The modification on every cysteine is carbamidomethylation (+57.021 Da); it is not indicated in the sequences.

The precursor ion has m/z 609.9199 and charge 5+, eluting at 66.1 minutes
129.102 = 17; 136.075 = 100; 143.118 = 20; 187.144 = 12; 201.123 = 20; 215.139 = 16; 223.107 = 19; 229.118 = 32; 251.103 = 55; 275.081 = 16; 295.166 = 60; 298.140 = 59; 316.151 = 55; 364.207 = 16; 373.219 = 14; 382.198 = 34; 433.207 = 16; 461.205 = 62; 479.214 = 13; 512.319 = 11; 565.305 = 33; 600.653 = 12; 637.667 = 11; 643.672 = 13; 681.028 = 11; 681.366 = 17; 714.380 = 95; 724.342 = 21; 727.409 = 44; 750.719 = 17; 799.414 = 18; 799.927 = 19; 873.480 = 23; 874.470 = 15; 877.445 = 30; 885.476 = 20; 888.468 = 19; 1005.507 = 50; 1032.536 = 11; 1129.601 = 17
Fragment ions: 373.22 (y3 +PTR) | 727.41 (y6 +PEK) | 364.21 (y6^2) | 885.48 (y8 +GT) | 1032.54 (y9 +F) | 1129.60 (y10 +P) | 565.31 (y10^2) | 681.03 (y18^3) | 512.32 (b4) | 714.38 (b6 +SD) | 877.45 (b7 +Y) | 1005.51 (b8 +Q) | 298.14 (internal ISD-H2O) | 316.15 (internal ISD) | 479.21 (internal ISDY) | 136.08 (immonium Y) | 681.37 (y18^3 isotope)
Peptide matches:
  LREISDYQLEADKLNQPFGTPEKPTR 90%
PTMs: none; Theoretical neutral mass: 3044.5567 Da; Backbone bonds with an ion: 9 of 25; From protein: Multi-pass transmembrane protein (TGME49_267620, A0A125YH16); Position in protein: 293-318; Species: Toxoplasma gondii; Observed mass: 3044.563 Da; Order not fixed by the main ion series: L1-I4, S5-D6, L9-Q16, G19-T20, P21-K23, P24-R26

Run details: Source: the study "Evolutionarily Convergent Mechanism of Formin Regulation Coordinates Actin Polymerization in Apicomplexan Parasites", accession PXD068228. In terms of species, the sample is from Toxoplasma gondii ME49. Experimental condition: strain: ME49; extract: in-gel tryptic digest. The enzyme used for digestion was trypsin. Instrument: Orbitrap Eclipse.